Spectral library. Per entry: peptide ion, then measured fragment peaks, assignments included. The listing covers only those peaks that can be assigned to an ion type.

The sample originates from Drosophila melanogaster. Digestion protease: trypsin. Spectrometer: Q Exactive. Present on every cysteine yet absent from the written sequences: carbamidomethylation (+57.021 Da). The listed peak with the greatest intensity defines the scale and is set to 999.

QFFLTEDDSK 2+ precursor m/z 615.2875
86.097   402 Imm-L/I,
120.081   999 Imm-F,
129.102   90 y1-H2O,
147.112   53 y1,
215.139   48 int LT,
233.164   124 int FL-CO,
234.145   183 y2,
261.160   38 int FL,
349.171   65 y3,
406.176   187 b3-NH3,
464.198   97 y4,
575.229   42 y5-H2O,
593.240   184 y5,
620.310   34 b5-NH3,
676.271   35 y6-H2O,
694.288   620 y6,
789.363   50 y7-H2O,
807.372   195 y7,
954.441   34 y8
Certainty: very high, 99%

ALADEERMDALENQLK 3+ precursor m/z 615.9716
129.102   309 y1-H2O,
130.086   103 y1-NH3,
147.112   208 y1,
157.133   999 a2,
185.128   437 b2,
260.196   126 y2,
502.297   114 y4,
631.337   86 y5,
673.839   88 y11(2+),
738.360   174 y12(2+),
795.877   214 y13(2+),
796.377   239 y13(2+) 13C,
831.394   836 y14(2+),
1031.440   122 b9
Certainty: very high, 99%